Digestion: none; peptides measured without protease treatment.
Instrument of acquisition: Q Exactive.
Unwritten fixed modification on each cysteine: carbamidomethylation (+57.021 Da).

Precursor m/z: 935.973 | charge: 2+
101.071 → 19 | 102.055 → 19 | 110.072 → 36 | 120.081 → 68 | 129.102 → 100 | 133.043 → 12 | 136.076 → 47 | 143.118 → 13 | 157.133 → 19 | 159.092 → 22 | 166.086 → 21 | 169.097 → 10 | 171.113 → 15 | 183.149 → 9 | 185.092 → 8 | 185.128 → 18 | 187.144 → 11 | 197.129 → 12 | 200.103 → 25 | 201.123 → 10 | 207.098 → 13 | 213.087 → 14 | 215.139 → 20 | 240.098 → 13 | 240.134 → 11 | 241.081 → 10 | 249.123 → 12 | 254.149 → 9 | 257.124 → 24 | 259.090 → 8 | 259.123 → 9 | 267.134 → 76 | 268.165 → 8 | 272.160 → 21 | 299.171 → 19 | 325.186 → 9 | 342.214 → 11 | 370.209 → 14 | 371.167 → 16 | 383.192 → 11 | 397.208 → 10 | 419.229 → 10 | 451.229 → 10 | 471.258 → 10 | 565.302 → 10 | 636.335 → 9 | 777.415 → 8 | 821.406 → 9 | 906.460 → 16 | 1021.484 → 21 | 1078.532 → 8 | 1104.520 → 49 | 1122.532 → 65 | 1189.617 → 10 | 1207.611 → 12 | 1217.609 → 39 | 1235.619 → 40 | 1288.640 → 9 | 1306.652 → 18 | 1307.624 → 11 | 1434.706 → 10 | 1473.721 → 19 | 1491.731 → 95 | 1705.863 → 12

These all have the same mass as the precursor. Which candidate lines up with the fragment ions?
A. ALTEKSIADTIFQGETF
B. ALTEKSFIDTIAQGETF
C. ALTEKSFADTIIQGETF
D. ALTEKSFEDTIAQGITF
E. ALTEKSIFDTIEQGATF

Select D (ALTEKSFEDTIAQGITF). b and y ion matches: 4 for A, 5 for B, 5 for C, 14 for D and 4 for E.

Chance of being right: 0.99
Explained peaks: 1491.731 (b14); 267.134 (y2); 120.081 (imm. F); 1122.532 (b10); 1104.520 (b10-H2O); 1235.619 (b11); 1217.609 (b11-H2O); 200.103 (internal AQ); 257.124 (internal AQG); 166.086 (y1); 272.160 (internal GIT); 1021.484 (b9); 215.139 (internal LT); 157.133 (a2); 101.071 (imm. Q); 299.171 (internal QGI); 102.055 (imm. E); 1473.721 (b14-H2O); 1306.652 (b12); 185.128 (b2); 906.460 (b8); 171.113 (internal GI); 370.209 (internal IAQG); 143.118 (internal GI-CO); 249.123 (y2-H2O); 197.129 (internal LT-H2O); 1705.863 (b16); 187.144 (internal LT-CO); 565.302 (y5); 419.229 (y4-H2O); 397.208 (b4-H2O); 1434.706 (b13); 1288.640 (b12-H2O); 254.149 (internal GIT-H2O); 636.335 (y6); 777.415 (b7); 268.165 (b3-H2O)